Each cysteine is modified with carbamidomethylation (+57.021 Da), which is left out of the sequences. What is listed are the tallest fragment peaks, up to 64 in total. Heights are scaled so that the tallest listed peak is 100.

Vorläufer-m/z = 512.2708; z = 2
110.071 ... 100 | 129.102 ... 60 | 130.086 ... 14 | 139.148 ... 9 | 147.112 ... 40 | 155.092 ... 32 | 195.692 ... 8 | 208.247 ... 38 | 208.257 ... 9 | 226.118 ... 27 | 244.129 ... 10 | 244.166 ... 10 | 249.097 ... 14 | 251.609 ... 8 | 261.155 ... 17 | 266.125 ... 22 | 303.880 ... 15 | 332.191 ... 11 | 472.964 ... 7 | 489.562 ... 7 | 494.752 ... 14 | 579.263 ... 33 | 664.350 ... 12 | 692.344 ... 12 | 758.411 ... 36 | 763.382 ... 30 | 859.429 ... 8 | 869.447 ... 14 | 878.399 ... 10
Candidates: {"HQGQQLANK": "99%"}
Chemical formula: C42H70N16O14; Error: +1.3 ppm; From protein: Rho GTPase-activating protein 5 (ARHGAP5, Q13017); Order not fixed by the main ion series: H1-Q2, G3-Q5
Explained peaks: 110.071 imm(H); 129.102 y1-H2O; 147.112 y1; 758.411 y7; 579.263 b5; 763.382 b7; 266.125 b2; 261.155 y2; 869.447 y8-NH3; 130.086 y1-NH3; 249.097 b2-NH3; 664.350 a6; 692.344 b6; 332.191 y3; 244.129 y2-NH3

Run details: Derived from Homo sapiens. Conditions of this sample: material: right atrium biopsy; clinical group: mitral valve regurgitation; fraction: 6. The peptides come from proteins digested with trypsin. Fragmentation: HCD; instrument: Q Exactive.